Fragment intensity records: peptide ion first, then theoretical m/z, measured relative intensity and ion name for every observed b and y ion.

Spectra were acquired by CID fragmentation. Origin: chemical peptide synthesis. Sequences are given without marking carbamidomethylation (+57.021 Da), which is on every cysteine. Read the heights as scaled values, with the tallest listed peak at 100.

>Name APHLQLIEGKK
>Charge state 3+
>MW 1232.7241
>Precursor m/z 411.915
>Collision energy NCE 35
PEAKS
'169.0972': 15 "b2+"
'231.1396': 3 "y4++"
'287.6816': 15 "y5++"
'306.1561': 3 "b3+"
'330.6950': 12 "b6++"
'332.2292': 18 "y3+"
'344.2236': 5 "y6++"
'387.2371': 18 "b7++"
'451.7584': 5 "b8++"
'461.2718': 75 "y4+"
'464.7949': 12 "y8++"
'533.3244': 100 "y9++"
'544.3166': 5 "b10++"
'547.2987': 8 "b5+"
'574.3559': 23 "y5+"
'581.8508': 12 "y10++"
'660.3828': 33 "b6+"
'773.4669': 5 "b7+"
//

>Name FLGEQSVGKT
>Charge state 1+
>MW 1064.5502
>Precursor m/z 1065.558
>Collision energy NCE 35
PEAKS
'305.1819': 1 "y3+"
'318.1812': 1 "b3+"
'404.2504': 4 "y4+"
'447.2238': 18 "b4+"
'491.2824': 29 "y5+"
'575.2824': 31 "b5+"
'619.3409': 19 "y6+"
'662.3144': 23 "b6+"
'748.3835': 8 "y7+"
'761.3828': 64 "b7+"
'805.4050': 52 "y8+"
'818.4043': 21 "b8+"
'918.4891': 8 "y9+"
'946.4993': 100 "b9+"
//

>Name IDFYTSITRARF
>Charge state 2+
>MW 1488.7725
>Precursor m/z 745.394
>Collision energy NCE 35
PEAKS
'376.1867': 1 "b3+"
'549.3256': 2 "y4+"
'557.8038': 24 "y9++"
'631.3380': 100 "y10++"
'650.3733': 2 "y5+"
'662.8541': 5 "b11++"
'688.8515': 1 "y11++"
'727.3297': 3 "b6+"
'1097.5626': 4 "b9+"
//

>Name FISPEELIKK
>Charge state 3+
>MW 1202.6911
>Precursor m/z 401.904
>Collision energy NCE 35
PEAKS
'261.1598': 8 "b2+"
'315.7129': 1 "y5++"
'348.1918': 1 "b3+"
'428.7606': 5 "y7++"
'472.2766': 100 "y8++"
'528.8186': 5 "y9++"
'529.3000': 2 "b9++"
//

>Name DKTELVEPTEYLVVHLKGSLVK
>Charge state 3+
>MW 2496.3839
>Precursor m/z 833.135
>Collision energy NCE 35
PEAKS
'244.1292': 7 "b2+"
'246.1812': 3 "y2+"
'294.1554': 1 "b5++"
'316.2105': 4 "y6++"
'343.6896': 3 "b6++"
'345.1768': 2 "b3+"
'359.2653': 1 "y3+"
'372.7525': 4 "y7++"
'408.2109': 3 "b7++"
'441.2820': 7 "y8++"
'446.2973': 7 "y4+"
'456.7373': 6 "b8++"
'474.2195': 7 "b4+"
'490.8162': 9 "y9++"
'503.3188': 9 "y5+"
'507.2611': 4 "b9++"
'540.3504': 8 "y10++"
'571.7824': 5 "b10++"
'587.3035': 13 "b5+"
'596.8925': 4 "y11++"
'631.4138': 12 "y6+"
'653.3141': 5 "b11++"
'678.4241': 13 "y12++"
'686.3719': 22 "b6+"
'709.8561': 9 "b12++"
'742.9454': 8 "y13++"
'744.4978': 16 "y7+"
'759.3903': 17 "b13++"
'793.4692': 12 "y14++"
'808.9245': 26 "b14++"
'815.4146': 49 "b7+"
'841.9956': 27 "y15++"
'877.4540': 6 "b15++"
'881.5567': 23 "y8+"
'906.5169': 74 "y16++"
'912.4673': 15 "b8+"
'933.9960': 18 "b16++"
'956.0511': 100 "y17++"
'980.6251': 21 "y9+"
'998.0435': 14 "b17++"
'1012.5931': 65 "y18++"
'1013.5150': 25 "b9+"
'1026.5542': 9 "b18++"
'1070.0702': 17 "b19++"
'1077.1145': 55 "y19++"
'1079.6935': 15 "y10+"
'1126.6123': 22 "b20++"
'1127.6383': 46 "y20++"
'1142.5576': 11 "b10+"
'1176.1465': 26 "b21++"
'1191.6858': 4 "y21++"
'1192.7776': 6 "y11+"
'1305.6208': 5 "b11+"
'1355.8409': 4 "y12+"
'1517.7733': 4 "b13+"
'1682.9840': 2 "y15+"
'1812.0266': 1 "y16+"
//

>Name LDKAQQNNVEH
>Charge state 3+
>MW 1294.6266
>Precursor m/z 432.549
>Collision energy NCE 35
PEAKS
'156.0768': 8 "y1+"
'229.1183': 15 "b2+"
'278.6581': 1 "b5++"
'285.1194': 8 "y2+"
'306.6404': 4 "y5++"
'342.6874': 12 "b6++"
'357.2133': 4 "b3+"
'370.6697': 11 "y6++"
'384.1878': 26 "y3+"
'399.7089': 19 "b7++"
'456.7303': 11 "b8++"
'470.2176': 4 "y8++"
'498.2307': 22 "y4+"
'506.2645': 11 "b9++"
'534.2651': 71 "y9++"
'556.3090': 12 "b5+"
'570.7858': 7 "b10++"
'591.7785': 100 "y10++"
'612.2736': 22 "y5+"
'684.3675': 4 "b6+"
'740.3322': 3 "y6+"
'912.4534': 3 "b8+"
//

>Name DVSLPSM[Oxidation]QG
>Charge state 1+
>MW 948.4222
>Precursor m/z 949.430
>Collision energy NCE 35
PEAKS
'351.1333': 3 "y3+"
'535.2181': 100 "y5+"
'599.3035': 2 "b6+"
'648.3021': 13 "y6+"
'735.3342': 10 "y7+"
'746.3389': 4 "b7+"
'834.4026': 2 "y8+"
'874.3975': 20 "b8+"
//